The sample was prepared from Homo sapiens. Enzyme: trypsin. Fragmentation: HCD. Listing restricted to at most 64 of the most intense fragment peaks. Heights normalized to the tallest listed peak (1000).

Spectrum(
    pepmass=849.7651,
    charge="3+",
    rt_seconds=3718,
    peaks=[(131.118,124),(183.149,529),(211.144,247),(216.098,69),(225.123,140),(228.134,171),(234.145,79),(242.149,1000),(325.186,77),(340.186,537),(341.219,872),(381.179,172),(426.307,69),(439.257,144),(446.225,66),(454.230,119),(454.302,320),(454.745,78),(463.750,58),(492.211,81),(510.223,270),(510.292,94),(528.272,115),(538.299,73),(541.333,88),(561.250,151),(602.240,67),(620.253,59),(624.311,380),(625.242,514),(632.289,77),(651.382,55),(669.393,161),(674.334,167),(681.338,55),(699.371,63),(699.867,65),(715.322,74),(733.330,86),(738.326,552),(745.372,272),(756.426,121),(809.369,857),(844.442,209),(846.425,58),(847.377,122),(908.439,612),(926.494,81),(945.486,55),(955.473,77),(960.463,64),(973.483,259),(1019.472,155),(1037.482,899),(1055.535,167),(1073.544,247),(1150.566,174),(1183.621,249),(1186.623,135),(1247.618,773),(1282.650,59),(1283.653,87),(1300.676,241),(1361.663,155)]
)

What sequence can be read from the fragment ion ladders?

The neutral mass of the precursor (m/z 849.7651, 3+) is 2546.273 Da.

y series, C-terminal end first, starting from the mass of water plus a proton (19.018):
y2 234.145: +215.127 = a mass that would fit K + S
y3 381.179: +147.034 = M(+15.99)
y4 510.223: +129.044 = E
y6 738.326: +228.103 = a mass that would fit D + L/I, or E + V, or M + P, or N + N
y7 809.369: +71.043 = A
y8 908.439: +99.070 = V
y9 1037.482: +129.043 = E
y10 1150.566: +113.084 = L/I
y11 1247.618: +97.052 = P
y12 1361.663: +114.045 = N
Taking the last y ion from MH+ leaves 1185.62 = residues not identified by this step

The b series is read from the N-terminus and starts from a proton (1.007):
b2 242.149: +241.142 = a mass that would fit L/I + Q
b3 341.219: +99.070 = V
b4 454.302: +113.083 = L/I
b5 541.333: +87.031 = S
b6 669.393: +128.060 = Q
b7 756.426: +87.033 = S
b ion 1073.544: +317.118 = a mass that would fit M + W
b ion 1186.623: +113.079 = L/I
b ion 1300.676: +114.053 = N

Result: {241.142}VLSQS{317.118}LNPLEVA{228.103}EM(ox){215.127}, incomplete where a mass is shown. I and L are not distinguished.

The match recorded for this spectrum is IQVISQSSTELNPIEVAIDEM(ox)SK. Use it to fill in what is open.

IQ weighs 241.143, for the gap of 241.142.
STE weighs 317.122, for the gap of 317.118.
ID weighs 228.111, for the gap of 228.103.
SK weighs 215.127, for the gap of 215.127.
Whole peptide: calculated 2546.279 Da, measured 2546.273.

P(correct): 99%
Peak labels: y2 234.145 | y3 381.179 | y4 510.223 | y6 738.326 | y7 809.369 | y8 908.439 | y9 1037.482 | y10 1150.566 | y11 1247.618 | y11 2+ 624.311 | y12 1361.663 | y12 2+ 681.338 | b2 242.149 | b3 341.219 | b4 454.302 | b5 541.333 | b6 669.393 | b7 756.426 | b10 1073.544 | b11 1186.623 | b12 1300.676 | y4-CH4SO 446.225 | y4-H2O 492.211 | y5-CH4SO 561.250 | y6-CH4SO 674.334 | y7-CH4SO 745.372 | y8-CH4SO 844.442 | y9-CH4SO 973.483 | y9-H2O 1019.472 | y11-CH4SO 1183.621 | b2-NH3 225.123 | b6-H2O 651.382 | b9-H2O 926.494 | b10-H2O 1055.535 | b12-NH3 1283.653 | a4 426.307 | PI-CO internal 183.149 | PI internal 211.144 | SQ internal 216.098 | QV internal 228.134 | LNP internal 325.186 | PIE internal 340.186 | PIEV internal 439.257 | ELNP internal 454.230 | PIEVA internal 510.292